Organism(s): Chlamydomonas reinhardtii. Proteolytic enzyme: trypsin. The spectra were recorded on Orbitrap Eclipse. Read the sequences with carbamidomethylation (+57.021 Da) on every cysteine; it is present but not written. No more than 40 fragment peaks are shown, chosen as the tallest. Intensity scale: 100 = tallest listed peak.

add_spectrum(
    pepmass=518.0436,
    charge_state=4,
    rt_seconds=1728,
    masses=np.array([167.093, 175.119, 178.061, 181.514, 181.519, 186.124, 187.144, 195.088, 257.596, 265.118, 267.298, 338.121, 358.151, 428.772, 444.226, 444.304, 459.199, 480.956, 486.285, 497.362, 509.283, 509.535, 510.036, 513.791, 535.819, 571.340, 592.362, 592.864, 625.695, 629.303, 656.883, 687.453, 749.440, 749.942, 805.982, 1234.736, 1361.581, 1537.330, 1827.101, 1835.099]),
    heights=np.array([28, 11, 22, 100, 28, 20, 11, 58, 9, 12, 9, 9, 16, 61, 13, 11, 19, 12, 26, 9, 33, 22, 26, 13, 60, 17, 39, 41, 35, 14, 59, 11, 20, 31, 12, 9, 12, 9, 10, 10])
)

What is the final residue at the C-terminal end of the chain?
Arginine (R)

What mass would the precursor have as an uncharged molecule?
2068.145 Da [(m/z − 1.00728) × 4].

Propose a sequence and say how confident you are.
GHYTIGKEIVDLALDRIR
Match probability: 0.99

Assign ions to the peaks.
167.093: a2
175.119: y1
186.124: internal GK
195.088: b2
265.118: internal YT
358.151: b3
428.772: y7^2
444.304: y3
459.199: b4
480.956: y12^3
486.285: y8^2
513.791: precursor-NH3^4
535.819: y9^2
571.340: y15^3
592.362: y10^2
592.864: y10^2 13C
625.695: y16^3
629.303: b6
656.883: y11^2
749.440: y13^2
749.942: y13^2 13C
805.982: y14^2